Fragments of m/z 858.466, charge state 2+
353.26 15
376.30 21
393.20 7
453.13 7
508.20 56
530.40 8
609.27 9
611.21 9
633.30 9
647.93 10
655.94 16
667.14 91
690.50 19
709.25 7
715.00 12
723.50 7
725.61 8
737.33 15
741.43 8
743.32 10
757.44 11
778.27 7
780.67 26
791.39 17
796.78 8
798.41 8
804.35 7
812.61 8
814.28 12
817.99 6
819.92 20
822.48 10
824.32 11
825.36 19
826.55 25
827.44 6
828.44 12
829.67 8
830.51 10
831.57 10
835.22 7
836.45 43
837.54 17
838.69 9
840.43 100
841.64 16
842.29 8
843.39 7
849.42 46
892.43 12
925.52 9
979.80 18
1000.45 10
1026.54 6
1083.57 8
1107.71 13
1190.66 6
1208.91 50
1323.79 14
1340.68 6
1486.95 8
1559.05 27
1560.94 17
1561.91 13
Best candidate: [+229.1629]-YDTGASTTGSK[+42.0106]K[+229.1629] - 99%
PTMs: a TMT 6/10/11-plex tag on the N-terminus, acetylation on K11 and a TMT 6/10/11-plex tag on K12 | Formula: C68[13C]8H124N16[15N]2O26 | Calculated mass: 1714.9143 Da | Matched intensity: 34% | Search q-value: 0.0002 | Protein match: Nuclear receptor corepressor 2 (NCOR2, Q9Y618) | Residues: 1459-1470 | Protein's organism: Homo sapiens | Neutral mass: 1714.917 Da
Fragment annotation:
353.26 15 ?
376.30 21 y1
393.20 7 b1
453.13 7 ?
508.20 56 b2
530.40 8 ?
609.27 9 b3
611.21 9 ?
633.30 9 y3
647.93 10 ?
655.94 16 ?
667.14 91 ?
690.50 19 y4
709.25 7 a5
715.00 12 ?
723.50 7 ?
725.61 8 ?
737.33 15 b5
741.43 8 ?
743.32 10 ?
757.44 11 ?
778.27 7 ?
780.67 26 ?
791.39 17 y5
796.78 8 ?
798.41 8 ?
804.35 7 ?
812.61 8 ?
814.28 12 ?
817.99 6 ?
819.92 20 ?
822.48 10 ?
824.32 11 b6
825.36 19 ?
826.55 25 ?
827.44 6 ?
828.44 12 ?
829.67 8 ?
830.51 10 ?
831.57 10 ?
835.22 7 ?
836.45 43 ?
837.54 17 ?
838.69 9 ?
840.43 100 ?
841.64 16 ?
842.29 8 ?
843.39 7 ?
849.42 46 precursor-H2O 2+
892.43 12 y6
925.52 9 b7
979.80 18 y7
1000.45 10 ?
1026.54 6 b8
1083.57 8 b9
1107.71 13 y9
1190.66 6 y10-H2O
1208.91 50 y10
1323.79 14 y11
1340.68 6 b11
1486.95 8 ?
1559.05 27 ?
1560.94 17 ?
1561.91 13 ?

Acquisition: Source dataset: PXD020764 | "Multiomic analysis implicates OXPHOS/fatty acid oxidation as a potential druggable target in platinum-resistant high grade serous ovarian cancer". Sample organism: Homo sapiens. Cell lysates digested, acetyl-lysine peptides enriched with an antibody, TMT-10plex labelled with a pooled bridge channel, analysed by LC-MS/MS on an Orbitrap Fusion. Sample details: material: cells; health: high grade serous ovarian cancer; extract: acetyl-lysine peptide enrichment (acetylome); multiplexed conditions: cell line pairs (platinum-sensitive and resistant), carboplatin 8 h, 24 h or vehicle, plus bridge channel. Cleaved with trypsin. Mass spectrometer Orbitrap Fusion, fragmentation CID. Fragment tolerance: 0.5 m/z.